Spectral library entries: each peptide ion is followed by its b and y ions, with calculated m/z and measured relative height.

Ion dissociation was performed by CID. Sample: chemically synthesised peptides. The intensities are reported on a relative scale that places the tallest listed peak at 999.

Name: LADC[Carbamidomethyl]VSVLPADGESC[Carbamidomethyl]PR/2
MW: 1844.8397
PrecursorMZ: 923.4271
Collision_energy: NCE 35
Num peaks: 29
300.1554 9 b3+
432.2024 10 y3+
446.1849 10 y8++
460.1860 28 b4+
494.7113 4 y9++
519.2344 16 y4+
559.2545 47 b5+
600.7875 20 y11++
644.3035 27 y12++
646.2865 20 b6+
648.2770 6 y5+
693.8377 26 y13++
705.2985 47 y6+
745.3549 232 b7+
773.8531 22 y14++
820.3254 22 y7+
831.3665 11 y15++
858.4390 270 b8+
866.8851 11 y16++
891.3625 58 y8+
955.4918 15 b9+
988.4153 999 y9+
1026.5288 22 b10+
1101.4994 483 y10+
1141.5558 14 b11+
1200.5677 48 y11+
1287.5997 155 y12+
1327.6199 31 b13+
1386.6682 9 y13+

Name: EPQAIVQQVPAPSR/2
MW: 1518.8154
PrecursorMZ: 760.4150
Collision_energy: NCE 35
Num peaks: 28
227.1026 1 b2+
262.1510 2 y2+
355.1612 2 b3+
359.2037 139 y3+
426.1983 9 b4+
430.2408 37 y4+
491.2774 2 y9++
527.2936 999 y5+
539.2824 31 b5+
547.8195 1 y10++
583.3380 3 y11++
626.3621 204 y6+
638.3508 59 b6+
647.3673 40 y12++
695.8937 12 y13++
754.4206 33 y7+
766.4094 4 b7+
882.4792 292 y8+
894.4680 42 b8+
981.5476 394 y9+
993.5364 195 b9+
1090.5891 5 b10+
1094.6317 72 y10+
1161.6262 43 b11+
1165.6688 27 y11+
1258.6790 1 b12+
1293.7274 4 y12+
1345.7111 7 b13+

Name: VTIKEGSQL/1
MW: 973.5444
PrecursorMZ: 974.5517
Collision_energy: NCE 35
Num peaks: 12
314.2074 7 b3+
347.1925 2 y3+
404.2140 9 y4+
442.3024 159 b4+
533.2566 55 y5+
571.3450 447 b5+
628.3665 223 b6+
661.3515 870 y6+
715.3985 409 b7+
774.4356 400 y7+
843.4570 999 b8+
875.4833 71 y8+